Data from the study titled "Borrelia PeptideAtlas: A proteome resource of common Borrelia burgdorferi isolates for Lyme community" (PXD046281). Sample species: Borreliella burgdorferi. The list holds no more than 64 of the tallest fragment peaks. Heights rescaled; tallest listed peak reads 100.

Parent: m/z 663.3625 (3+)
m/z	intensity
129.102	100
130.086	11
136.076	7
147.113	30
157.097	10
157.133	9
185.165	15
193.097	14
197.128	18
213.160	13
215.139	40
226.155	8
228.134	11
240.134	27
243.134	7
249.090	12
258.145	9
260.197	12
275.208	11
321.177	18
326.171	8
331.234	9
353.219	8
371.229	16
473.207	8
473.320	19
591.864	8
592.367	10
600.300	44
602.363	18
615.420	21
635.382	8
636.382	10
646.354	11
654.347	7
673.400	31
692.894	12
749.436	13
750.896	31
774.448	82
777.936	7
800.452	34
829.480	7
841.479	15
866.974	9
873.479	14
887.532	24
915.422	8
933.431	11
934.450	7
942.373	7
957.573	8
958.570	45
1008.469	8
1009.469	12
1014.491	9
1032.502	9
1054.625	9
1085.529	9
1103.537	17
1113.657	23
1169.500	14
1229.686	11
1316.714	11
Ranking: no confident match